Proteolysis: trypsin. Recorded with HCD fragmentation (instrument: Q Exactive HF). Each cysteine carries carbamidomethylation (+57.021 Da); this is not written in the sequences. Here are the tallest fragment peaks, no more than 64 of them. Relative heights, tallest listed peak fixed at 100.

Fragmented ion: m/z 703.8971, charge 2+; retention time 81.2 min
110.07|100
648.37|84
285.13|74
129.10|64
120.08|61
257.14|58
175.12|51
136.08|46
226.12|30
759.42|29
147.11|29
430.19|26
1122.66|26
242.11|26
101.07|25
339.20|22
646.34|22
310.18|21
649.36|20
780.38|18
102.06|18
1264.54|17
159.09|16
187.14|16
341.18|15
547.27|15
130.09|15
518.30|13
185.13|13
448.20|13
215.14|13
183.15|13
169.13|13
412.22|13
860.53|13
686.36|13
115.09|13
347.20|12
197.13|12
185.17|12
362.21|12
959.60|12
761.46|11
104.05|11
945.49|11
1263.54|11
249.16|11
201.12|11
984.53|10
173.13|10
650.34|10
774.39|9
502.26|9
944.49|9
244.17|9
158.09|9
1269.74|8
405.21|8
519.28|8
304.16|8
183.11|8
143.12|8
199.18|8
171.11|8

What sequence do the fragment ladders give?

For precursor m/z 703.8971 and charge 2+: neutral mass 1405.780 Da.

From the C-terminus, the y series, with water plus one proton (19.018) as its origin:
y1 147.11: +128.09 = K
y2 310.18: +163.07 = Y
y? 648.37: +338.19 = a gap (residues unknown)
y? 761.46: +113.09 = L/I
y? 860.53: +99.07 = V
y? 959.60: +99.07 = V
y? 1122.66: +163.06 = Y
y? 1269.74: +147.08 = F
End of the y ladder to MH+: 137.05 = H

b series, N-terminal end first, starting from the mass of a proton (1.007):
b2 285.13: +284.12 = a gap that may be F + H (this step gives no order)
b3 448.20: +163.07 = Y
b4 547.27: +99.07 = V
b5 646.34: +99.07 = V
b6 759.42: +113.08 = L/I
b8 984.53: +225.11 = a gap that may be P + Q (this step gives no order)
Beyond the last b ion, up to the whole peptide (MH+, less water): 404.25 = a gap (residues unknown)

From b 984.53, y 310.18 and the neutral mass: 113.08 = L/I

Sequence with mass gaps: HFYVVL[gap 225.11]LYK. Any L could be I.

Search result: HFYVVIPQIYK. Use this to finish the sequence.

Gap 225.11 -> PQ (225.111)
Peptide mass: 1405.776 Da (calculated).

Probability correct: 99%
Fragment matches: 101.07 = Imm-Q, 110.07 = Imm-H, 120.08 = Imm-F, 129.10 = y1-H2O, 130.09 = y1-NH3, 136.08 = Imm-Y, 147.11 = y1, 226.12 = internal PQ, 257.14 = a2, 285.13 = b2, 310.18 = y2, 339.20 = internal IPQ, 362.21 = internal YVV, 405.21 = internal QIY, 430.19 = b3-H2O, 448.20 = b3, 502.26 = internal PQIY, 547.27 = b4, 646.34 = b5, 648.37 = y5, 759.42 = b6, 761.46 = y6, 860.53 = y7, 959.60 = y8, 984.53 = b8, 1122.66 = y9, 1269.74 = y10